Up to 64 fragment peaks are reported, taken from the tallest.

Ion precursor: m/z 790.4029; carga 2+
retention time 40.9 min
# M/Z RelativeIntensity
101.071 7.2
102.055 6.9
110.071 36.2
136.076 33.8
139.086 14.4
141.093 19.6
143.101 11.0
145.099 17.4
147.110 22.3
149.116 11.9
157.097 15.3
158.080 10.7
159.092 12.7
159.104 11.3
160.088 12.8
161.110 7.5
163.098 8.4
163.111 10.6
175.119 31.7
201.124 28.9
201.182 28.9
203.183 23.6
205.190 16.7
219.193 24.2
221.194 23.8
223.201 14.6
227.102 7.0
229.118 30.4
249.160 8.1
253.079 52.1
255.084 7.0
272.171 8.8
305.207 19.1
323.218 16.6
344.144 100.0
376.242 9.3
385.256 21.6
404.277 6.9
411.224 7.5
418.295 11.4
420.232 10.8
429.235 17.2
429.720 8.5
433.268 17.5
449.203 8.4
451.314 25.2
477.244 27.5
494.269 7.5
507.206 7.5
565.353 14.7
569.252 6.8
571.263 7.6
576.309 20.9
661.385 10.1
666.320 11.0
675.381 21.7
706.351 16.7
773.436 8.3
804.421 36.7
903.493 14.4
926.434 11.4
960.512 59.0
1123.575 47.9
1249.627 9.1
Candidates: {"LDDIYGVEVVGGSTR": 0.99}
Mods: none
Formula: C68H110N18O25
Calculated monoisotopic mass: 1578.7890 Da
Precursor error: +1.5 ppm
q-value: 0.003
Protein: Heat shock protein (C7M84_002199, A0A3R7MCL9)
Location: 27-41
Organism: Penaeus vannamei
Interpreted peaks: 344.144 (b(3)), 960.512 (y(10)), 1123.575 (y(11)), 804.421 (y(8)), 136.076 (Y immonium), 175.119 (y(1)), 229.118 (b(2)), 201.124 (a(2)), 477.244 (y(5)), 675.381 (y(7)), 576.309 (y(6)), 903.493 (y(9)), 449.203 (int DIYG), 507.206 (int DDIY), 102.055 (E immonium)

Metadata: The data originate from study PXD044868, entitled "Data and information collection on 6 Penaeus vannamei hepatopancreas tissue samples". This sample is of Penaeus vannamei origin. Cleavage enzyme: trypsin. The instrument was Q Exactive HF.